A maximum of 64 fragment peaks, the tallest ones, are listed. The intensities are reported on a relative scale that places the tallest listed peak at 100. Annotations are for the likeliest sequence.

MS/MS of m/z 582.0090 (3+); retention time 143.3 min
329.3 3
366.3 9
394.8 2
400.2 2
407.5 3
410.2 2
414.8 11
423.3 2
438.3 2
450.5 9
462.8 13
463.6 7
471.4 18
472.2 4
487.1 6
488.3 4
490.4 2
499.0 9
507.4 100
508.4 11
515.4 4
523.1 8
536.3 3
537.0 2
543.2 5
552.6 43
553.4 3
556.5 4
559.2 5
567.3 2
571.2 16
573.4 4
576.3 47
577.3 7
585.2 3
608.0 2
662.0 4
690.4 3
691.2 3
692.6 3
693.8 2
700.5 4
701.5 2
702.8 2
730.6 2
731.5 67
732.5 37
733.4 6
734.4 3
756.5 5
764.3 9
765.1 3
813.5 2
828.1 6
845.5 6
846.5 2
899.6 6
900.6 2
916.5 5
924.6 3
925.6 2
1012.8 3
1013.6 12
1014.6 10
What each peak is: 576.3 y6; 845.5 y8; 916.5 y9; 1013.6 y10; 507.4 y10²⁺; 329.3 b1; 471.4 b3; 731.5 b5; 899.6 b7; 450.5 b7²⁺; 662.0 b11²⁺; 690.4 b12²⁺; 764.3 b13²⁺; 828.1 b14²⁺; 414.8 b6²⁺ or y8-NH3²⁺; 472.2 b3 iso1; 577.3 y6 iso1; 846.5 y8 iso1; 900.6 b7 iso1
Leading candidate: [TMT6plex]-VAALFPALRPGGFQA
Certainty: confident, 99%
Elemental formula: C80[13C]4H131N20[15N]O19
Precursor error: +1.0 ppm
Cleavages seen: 10 of 14
Species: Homo sapiens
Termini: one end was not made by the enzyme
Order not fixed by the main ion series: L4-F5, L8-R9, P10-G11

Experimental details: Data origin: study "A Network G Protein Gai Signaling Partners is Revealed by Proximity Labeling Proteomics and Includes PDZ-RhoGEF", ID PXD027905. The sample originates from Homo sapiens. Digestion protease: trypsin. Note that the data were acquired on Orbitrap Fusion with CID fragmentation. Expect fragment mass errors of up to 0.5 m/z.